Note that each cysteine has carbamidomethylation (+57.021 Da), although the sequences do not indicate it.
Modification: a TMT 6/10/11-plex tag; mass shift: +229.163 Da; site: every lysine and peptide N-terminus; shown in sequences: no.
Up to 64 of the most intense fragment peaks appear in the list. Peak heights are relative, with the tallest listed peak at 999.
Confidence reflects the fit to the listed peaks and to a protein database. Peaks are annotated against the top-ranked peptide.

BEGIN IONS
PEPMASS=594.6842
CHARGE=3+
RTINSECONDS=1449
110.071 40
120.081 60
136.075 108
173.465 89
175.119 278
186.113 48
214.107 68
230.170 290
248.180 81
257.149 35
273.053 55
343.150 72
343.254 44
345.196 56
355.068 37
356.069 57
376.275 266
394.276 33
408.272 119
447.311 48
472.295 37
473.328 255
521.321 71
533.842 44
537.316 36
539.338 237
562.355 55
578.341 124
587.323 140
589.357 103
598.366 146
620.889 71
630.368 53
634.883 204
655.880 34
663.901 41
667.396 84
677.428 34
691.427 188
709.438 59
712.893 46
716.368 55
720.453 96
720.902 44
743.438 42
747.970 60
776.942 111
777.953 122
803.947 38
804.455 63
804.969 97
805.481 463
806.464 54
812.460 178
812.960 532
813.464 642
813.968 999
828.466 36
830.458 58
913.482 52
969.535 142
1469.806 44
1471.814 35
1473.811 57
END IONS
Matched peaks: {"376.275": "y(1) +K", "562.355": "y(2) +W", "533.842": "y(4)(2+) +KF", "598.366": "y(5)(2+) +E", "655.880": "y(6)(2+) +D", "343.254": "b(1) +L", "472.295": "b(2) +E", "587.323": "b(3) +D", "716.368": "b(4) +E", "537.316": "b(5)(2+) +K", "589.357": "y(5)-18(2+)", "120.081": "immonium F", "230.170": "intact tag"}
Putative IDs:
  LEDEKFWK (90%)
Elemental formula: C76[13C]12H135N14[15N]3O21 | Explained intensity: 16% | Source protein: FACT complex subunit (CTHT_0052370, G0SDN1) | Protein positions: 225-232 | Taxon: Chaetomium thermophilum | Precursor neutral mass: 1781.031 Da | Stretches of unproven order: none

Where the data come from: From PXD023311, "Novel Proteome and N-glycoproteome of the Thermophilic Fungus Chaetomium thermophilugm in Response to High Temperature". Species: Thermochaetoides thermophila. Experimental condition: strain: CGMCC 3.17990; material: mycelium; medium: CCM medium; time: 3 days growth; temperature: 30, 50 and 55 °C mixed in one TMT set; fraction: 2. Digest: trypsin. Setup: Q Exactive Plus, HCD.